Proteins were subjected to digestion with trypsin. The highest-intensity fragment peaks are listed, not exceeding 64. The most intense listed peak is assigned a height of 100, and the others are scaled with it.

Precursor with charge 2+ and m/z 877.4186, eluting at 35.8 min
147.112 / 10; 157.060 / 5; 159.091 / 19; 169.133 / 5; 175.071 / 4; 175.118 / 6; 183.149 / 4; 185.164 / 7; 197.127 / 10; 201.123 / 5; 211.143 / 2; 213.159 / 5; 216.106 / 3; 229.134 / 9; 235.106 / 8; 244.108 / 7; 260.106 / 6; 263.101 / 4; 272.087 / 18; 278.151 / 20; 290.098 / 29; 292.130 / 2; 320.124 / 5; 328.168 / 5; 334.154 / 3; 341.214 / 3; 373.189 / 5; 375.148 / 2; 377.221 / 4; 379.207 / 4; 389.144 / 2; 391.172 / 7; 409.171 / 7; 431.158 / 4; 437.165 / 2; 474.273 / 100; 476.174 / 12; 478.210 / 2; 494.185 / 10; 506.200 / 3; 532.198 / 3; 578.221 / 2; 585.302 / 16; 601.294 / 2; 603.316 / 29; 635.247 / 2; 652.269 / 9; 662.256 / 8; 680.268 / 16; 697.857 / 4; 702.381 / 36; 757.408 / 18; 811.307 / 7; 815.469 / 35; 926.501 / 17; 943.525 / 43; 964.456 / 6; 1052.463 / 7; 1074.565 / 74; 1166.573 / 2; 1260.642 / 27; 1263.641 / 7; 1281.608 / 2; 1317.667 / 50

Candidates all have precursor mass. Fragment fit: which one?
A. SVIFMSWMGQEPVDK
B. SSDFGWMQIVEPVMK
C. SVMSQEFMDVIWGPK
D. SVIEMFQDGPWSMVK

Answer B: SSDFGWMQIVEPVMK. b and y ions with a match: 1 for A, 17 for B, 1 for C and 2 for D.

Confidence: 0.99
Fragment matches: 474.27 (y4), 1074.57 (y9), 1317.67 (y11), 943.53 (y8), 702.38 (y6), 815.47 (y7), 290.10 (b3), 603.32 (y5), 1260.64 (y10), 278.15 (y2), 159.09 (imm. W), 272.09 (b3-H2O), 926.50 (y8-NH3), 585.30 (y5-H2O), 680.27 (b6), 476.17 (b5-H2O), 197.13 (internal PV), 494.19 (b5), 147.11 (y1), 652.27 (a6), 235.11 (internal DF-CO), 662.26 (b6-H2O), 185.16 (internal IV-CO), 244.11 (internal GW), 409.17 (a4), 811.31 (b7), 260.11 (internal MQ), 157.06 (b2-H2O), 213.16 (internal IV), 169.13 (internal PV-CO), 373.19 (internal MQI), 328.17 (internal PVM), 320.12 (internal DFG), 377.22 (y3), 263.10 (internal DF), 175.07 (b2), 506.20 (internal DFGW), 437.17 (b4), 375.15 (internal GWM)